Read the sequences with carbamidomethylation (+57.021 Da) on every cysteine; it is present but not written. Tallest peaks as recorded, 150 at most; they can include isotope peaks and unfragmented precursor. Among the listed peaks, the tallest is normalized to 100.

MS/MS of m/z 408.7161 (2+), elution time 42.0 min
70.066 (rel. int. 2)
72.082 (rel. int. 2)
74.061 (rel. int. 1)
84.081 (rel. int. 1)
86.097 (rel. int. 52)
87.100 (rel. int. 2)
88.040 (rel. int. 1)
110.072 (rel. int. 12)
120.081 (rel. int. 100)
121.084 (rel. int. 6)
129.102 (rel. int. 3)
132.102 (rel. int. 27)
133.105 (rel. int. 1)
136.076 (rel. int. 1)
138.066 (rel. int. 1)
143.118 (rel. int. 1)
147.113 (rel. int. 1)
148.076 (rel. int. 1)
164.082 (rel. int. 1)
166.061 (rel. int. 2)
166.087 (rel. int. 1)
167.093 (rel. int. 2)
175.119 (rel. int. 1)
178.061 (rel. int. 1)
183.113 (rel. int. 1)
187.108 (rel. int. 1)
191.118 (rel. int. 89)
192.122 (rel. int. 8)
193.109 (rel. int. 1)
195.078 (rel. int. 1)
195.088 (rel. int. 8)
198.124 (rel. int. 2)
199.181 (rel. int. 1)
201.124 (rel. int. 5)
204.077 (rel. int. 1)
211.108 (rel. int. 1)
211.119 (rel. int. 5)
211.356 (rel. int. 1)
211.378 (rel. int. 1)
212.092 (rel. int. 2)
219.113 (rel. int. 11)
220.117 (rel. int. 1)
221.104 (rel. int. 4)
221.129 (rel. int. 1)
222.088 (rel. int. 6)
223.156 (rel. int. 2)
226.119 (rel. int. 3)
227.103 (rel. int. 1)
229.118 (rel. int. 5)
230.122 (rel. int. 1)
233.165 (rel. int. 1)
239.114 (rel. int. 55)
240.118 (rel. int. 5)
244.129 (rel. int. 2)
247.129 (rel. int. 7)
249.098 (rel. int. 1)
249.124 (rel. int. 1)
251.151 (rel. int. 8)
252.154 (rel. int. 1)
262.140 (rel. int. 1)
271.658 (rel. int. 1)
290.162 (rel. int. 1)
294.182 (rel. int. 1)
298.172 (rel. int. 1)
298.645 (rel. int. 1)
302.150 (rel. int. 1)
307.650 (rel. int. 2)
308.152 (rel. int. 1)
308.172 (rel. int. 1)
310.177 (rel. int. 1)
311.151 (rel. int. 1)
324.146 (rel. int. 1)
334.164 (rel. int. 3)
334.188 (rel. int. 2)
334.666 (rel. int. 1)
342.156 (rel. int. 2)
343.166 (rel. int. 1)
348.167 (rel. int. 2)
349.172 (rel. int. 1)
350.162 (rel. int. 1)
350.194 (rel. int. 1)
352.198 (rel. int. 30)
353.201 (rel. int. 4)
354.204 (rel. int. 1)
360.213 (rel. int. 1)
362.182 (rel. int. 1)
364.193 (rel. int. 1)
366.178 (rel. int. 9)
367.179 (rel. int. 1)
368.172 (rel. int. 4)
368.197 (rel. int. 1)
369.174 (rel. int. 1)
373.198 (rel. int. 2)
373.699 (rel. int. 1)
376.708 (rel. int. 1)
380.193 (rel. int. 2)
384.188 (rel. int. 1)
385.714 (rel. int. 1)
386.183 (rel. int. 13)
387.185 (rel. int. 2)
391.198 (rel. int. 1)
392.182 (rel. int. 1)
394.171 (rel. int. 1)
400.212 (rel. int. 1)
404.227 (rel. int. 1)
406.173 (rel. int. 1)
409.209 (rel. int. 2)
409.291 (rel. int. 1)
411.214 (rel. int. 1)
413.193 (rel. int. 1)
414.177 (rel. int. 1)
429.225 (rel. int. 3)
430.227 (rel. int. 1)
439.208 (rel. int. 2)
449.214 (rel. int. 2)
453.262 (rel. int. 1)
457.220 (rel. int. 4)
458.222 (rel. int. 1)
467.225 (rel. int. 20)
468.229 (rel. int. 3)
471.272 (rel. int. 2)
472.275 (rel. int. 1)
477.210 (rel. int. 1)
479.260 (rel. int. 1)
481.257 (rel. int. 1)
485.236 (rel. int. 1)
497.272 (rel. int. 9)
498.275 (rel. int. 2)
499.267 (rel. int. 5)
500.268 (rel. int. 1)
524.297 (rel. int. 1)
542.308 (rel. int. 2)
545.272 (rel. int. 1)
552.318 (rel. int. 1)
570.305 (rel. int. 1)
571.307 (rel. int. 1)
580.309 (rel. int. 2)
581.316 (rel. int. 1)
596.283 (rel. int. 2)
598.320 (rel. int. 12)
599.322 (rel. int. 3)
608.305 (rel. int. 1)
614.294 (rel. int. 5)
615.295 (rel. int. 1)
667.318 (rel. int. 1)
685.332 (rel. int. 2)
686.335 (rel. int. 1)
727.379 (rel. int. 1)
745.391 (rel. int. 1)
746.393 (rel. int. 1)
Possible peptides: {"AFTHLDL": 0.99}
Mass error: -0.1 ppm
From protein: Gamma-glutamyl phosphate reductase 1 (proA1, P54902)
Protein positions: 427-433
Species: Synechocystis sp.
Annotated peaks: imm(F) at 120.081, a2 at 191.118, internal-TH at 239.114, imm(L/I) at 86.097, internal-THL at 352.198, y1 at 132.102, internal-THLD at 467.225, internal-FTH at 386.183, y5 at 598.320, imm(H) at 110.072, b2 at 219.113, y4 at 497.272, internal-HLD at 366.178, a2 13C at 192.122, internal-HL at 251.151, y2 at 247.129, imm(F) 13C at 121.084, y2-H2O at 229.118, internal-FTHL at 499.267, internal-TH 13C at 240.118, internal-TH-CO at 211.119, b4 at 457.220, internal-THL 13C at 353.201, internal-TH-H2O at 221.104, internal-FTH-H2O at 368.172, internal-THLD 13C at 468.229, a4 at 429.225, y5 13C at 599.322, b6-H2O 2+ at 334.164, b6 at 685.332, imm(L/I) 13C at 87.100, internal-HL-CO at 223.156, internal-THL-H2O at 334.188, internal-FTH 13C at 387.185, y6 2+ at 373.198, b4-H2O at 439.208, y4 13C at 498.275, a5 at 542.308, y5-H2O at 580.309, y1 13C at 133.105, y3 at 360.213, b6-H2O at 667.318, internal-HLD 13C at 367.179, b5 at 570.305, y6 at 745.391, b2 13C at 220.117, internal-FTHL 13C at 500.268, y4-H2O at 479.260, imm(T) at 74.061, y6 2+ 13C at 373.699, imm(D) at 88.040, b6 13C at 686.335, internal-FT at 249.124, y6-H2O at 727.379, b6-H2O 2+ 13C at 334.666, y6-H2O 2+ at 364.193, b4 13C at 458.222, y2-H2O 13C at 230.122, internal-HL 13C at 252.154, internal-FT-CO at 221.129, y6 13C at 746.393, internal-FTH-H2O 13C at 369.174, b6 2+ at 343.166, a4 13C at 430.227, b3-H2O at 302.150, y5-H2O 13C at 581.316, b5 13C at 571.307, internal-THL 13C2 at 354.204

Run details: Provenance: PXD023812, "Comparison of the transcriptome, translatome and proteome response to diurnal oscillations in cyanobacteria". organism=Synechocystis sp. PCC 6803 substr. GT-I. Sample details: strain: PCC 6803 substrain GT-I; material: cells; medium: BG-11; setting: turbidostat photobioreactor, artificial day-night light regime, 7% CO2. Proteins were digested with trypsin. Instrument used: Q Exactive HF. Fragmentation used: HCD.